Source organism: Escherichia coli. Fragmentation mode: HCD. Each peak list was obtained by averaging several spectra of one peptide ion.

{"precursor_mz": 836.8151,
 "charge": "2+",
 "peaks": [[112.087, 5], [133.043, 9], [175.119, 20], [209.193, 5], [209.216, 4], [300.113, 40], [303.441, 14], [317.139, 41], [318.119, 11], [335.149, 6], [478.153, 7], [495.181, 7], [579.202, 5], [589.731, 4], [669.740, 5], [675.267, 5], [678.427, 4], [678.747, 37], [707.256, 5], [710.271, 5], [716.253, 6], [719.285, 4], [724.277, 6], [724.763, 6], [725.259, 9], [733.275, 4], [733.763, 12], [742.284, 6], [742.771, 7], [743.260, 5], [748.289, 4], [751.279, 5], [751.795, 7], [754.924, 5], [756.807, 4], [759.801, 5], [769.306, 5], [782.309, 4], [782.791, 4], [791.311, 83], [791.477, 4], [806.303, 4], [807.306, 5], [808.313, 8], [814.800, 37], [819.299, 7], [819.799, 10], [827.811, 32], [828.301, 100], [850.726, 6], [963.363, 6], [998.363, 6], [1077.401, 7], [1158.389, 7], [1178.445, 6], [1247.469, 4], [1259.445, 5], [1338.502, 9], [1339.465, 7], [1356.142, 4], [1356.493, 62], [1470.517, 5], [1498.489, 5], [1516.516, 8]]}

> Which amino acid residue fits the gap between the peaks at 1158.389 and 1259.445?
The spacing comes out at 101.056. That corresponds to threonine (T), residue mass 101.048.

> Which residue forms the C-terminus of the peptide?
Arginine [R].

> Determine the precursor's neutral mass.
The m/z less the proton mass (1.00728), all multiplied by 2, is 1671.616 Da.

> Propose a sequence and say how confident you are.
C(cam)RPTC(cam)C(cam)QNTC(cam)C(cam)R
Confidence: 0.99
Close rivals: none

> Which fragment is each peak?
mz,ion
828.30,prec-NH3²⁺
1356.49,y10
317.14,b2
300.11,b2-NH3
678.75,y10²⁺
827.81,prec-H2O²⁺
175.12,y1
318.12,y2-NH3
1338.50,b10
133.04,a1
1158.39,y8
478.15,y3-NH3
1339.47,y10-NH3
1077.40,b8
495.18,y3
998.36,y7
335.15,y2
1178.45,b9
963.36,b7
710.27,y5
579.20,y4-NH3
1470.52,a11
1498.49,b11
1259.45,y9
669.74,b10²⁺
675.27,b5
112.09,imm(R-NH3)
748.29,y11-NH3²⁺
589.73,b9²⁺
756.81,y11²⁺

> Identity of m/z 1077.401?
What appears at m/z 1077.401 is b8, namely the first 8 residues (CRPTCCQN), charge 1+.

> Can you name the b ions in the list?
b2, b5, b7, b8, b9, b10 and b11.